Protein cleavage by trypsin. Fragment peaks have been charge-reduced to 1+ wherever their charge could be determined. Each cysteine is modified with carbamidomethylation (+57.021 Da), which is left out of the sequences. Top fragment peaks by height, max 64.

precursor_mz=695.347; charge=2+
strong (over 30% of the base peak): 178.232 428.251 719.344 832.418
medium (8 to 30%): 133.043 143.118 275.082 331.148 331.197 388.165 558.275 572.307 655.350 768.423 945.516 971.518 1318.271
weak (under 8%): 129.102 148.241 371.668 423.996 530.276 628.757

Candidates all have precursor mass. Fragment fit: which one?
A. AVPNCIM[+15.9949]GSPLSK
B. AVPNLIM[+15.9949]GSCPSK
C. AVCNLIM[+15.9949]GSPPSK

Final answer: C, AVCNLIM[+15.9949]GSPPSK. The matched b and y ions number 0 for A, 1 for B and 9 for C.

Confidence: 0.99
Ion assignments: 331.197 y3 | 428.251 y4 | 572.307 y6 | 719.344 y7 | 832.418 y8 | 945.516 y9 | 530.276 y10++ | 331.148 b3 | 558.275 b5 | 129.102 y1-H2O | 655.350 y7-CH4SO | 143.118 a2 | 275.082 CN internal | 388.165 CNL internal | 133.043 imm. C(cam)